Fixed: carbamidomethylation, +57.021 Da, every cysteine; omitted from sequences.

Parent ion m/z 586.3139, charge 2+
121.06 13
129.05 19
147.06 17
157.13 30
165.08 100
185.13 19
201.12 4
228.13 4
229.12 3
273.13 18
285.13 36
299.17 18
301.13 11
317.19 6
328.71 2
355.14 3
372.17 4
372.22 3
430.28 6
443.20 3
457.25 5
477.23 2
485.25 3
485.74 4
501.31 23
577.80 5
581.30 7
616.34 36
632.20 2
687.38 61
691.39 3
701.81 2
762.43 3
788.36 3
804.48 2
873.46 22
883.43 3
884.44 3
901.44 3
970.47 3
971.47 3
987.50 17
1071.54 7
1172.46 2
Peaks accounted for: y3 = 317.19, y4 = 430.28, y5 = 501.31, y6 = 616.34, y7 = 687.38, y8 = 873.46, y9 = 987.50, b2 = 185.13, b3 = 299.17, b4 = 485.25, y9-NH3 = 970.47, y9-NH3++ = 485.74, a2 = 157.13, a4 = 457.25, prec-NH3++ = 577.80, internal LN = 228.13, internal NW-CO = 273.13, internal NW = 301.13, internal NWA = 372.17, y9-NH3 isotope = 971.47
Possible identities:
- ALNWADALAAR: 99%
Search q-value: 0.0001
From protein: Glycerol operon regulatory protein (MSMEG_6757, A0R727)
Protein positions: 85-95
Species: Mycolicibacterium smegmatis

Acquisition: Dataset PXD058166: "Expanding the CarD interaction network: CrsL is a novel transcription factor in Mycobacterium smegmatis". The sample was prepared from Mycolicibacterium smegmatis. Recorded for this sample: material: cells; genotype: ApeB-FLAG; treatment: anhydrotetracycline induction; dose: 10 ng/mL anhydrotetracycline; time: stationary phase (24 h); medium: Middlebrook 7H9 with 0.2% glycerol and 0.05% Tween 80; extract: anti-FLAG immunoprecipitation eluate. The enzyme used for digestion was trypsin. Instrument used: Orbitrap Fusion Lumos. Fragmentation used: HCD.